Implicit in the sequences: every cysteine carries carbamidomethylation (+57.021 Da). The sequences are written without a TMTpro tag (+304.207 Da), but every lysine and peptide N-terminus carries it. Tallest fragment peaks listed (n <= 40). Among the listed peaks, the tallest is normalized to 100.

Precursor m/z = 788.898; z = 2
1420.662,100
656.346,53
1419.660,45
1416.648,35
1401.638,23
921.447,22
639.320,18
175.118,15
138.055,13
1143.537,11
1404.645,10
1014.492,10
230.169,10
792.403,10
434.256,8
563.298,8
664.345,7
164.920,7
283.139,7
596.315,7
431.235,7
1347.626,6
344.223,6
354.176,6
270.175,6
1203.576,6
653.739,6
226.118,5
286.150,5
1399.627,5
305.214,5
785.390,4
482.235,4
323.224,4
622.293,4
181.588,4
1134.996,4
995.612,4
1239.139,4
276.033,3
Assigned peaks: 175.118 y(1), 431.235 y(4), 656.346 y(6), 785.390 y(7), 1014.492 y(9), 1143.537 y(10), 434.256 b(1), 563.298 b(2), 664.345 b(3), 792.403 b(4), 921.447 b(5), 1203.576 b(8), 286.150 y(2)-17, 639.320 y(6)-17, 283.139 int. PQG, 354.176 int. PQGA, 482.235 int. PQGAQ, 305.214 tag ion
Candidate: EETQEPQGAQR (prob. 99%)
Chemical formula: C58[13C]7H106N18[15N]2O25
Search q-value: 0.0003
Neutral mass: 1575.781 Da
Order not fixed by the main ion series: P6-Q7, A9-Q10

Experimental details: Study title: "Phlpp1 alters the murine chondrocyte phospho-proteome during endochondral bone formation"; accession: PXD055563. Taxonomy: Mus musculus. Experimental condition: material: chondrocytes; extract: total protein (unenriched); fraction: 01. Digestion protease: trypsin. Measured on Orbitrap Fusion Lumos.